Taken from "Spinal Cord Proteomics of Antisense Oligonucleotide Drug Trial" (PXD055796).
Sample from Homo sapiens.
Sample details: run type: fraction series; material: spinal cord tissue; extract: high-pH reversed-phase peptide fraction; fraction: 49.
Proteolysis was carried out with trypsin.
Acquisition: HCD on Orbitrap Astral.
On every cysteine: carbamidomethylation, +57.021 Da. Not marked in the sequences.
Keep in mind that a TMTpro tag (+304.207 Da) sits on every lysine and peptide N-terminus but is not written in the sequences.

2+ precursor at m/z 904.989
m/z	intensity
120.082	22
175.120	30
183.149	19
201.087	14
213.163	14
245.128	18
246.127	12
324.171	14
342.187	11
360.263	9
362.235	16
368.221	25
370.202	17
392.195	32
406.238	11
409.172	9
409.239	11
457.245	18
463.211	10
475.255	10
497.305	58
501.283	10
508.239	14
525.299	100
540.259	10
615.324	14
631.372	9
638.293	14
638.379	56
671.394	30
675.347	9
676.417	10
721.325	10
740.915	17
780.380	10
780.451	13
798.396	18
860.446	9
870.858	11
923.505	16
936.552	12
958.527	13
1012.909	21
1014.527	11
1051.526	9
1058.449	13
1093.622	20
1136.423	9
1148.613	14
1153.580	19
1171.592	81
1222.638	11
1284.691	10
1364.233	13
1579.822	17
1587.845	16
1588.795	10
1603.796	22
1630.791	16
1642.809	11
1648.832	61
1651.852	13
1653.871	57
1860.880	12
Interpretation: GYIPIYTPFFMR
Assignment confidence: high
Modifications: only the fixed ones | Formula: C83[13C]7H130N16[15N]2O19S | Explained intensity: 37% | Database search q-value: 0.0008 | Source protein: Serine--tRNA ligase, cytoplasmic (SARS1, P49591) | Protein positions: 219-230 | Neutral mass: 1807.963 Da | Order taken from the database: P4-Y6, T7-M11
Fragment matches:
120.082 Imm-F
175.120 y1
362.235 b1
392.195 internal-PFF
475.255 internal-PIYT
497.305 a2
525.299 b2
638.379 b3
780.380 y6-H2O
798.396 y6
1153.580 y9-H2O
1171.592 y9
1284.691 y10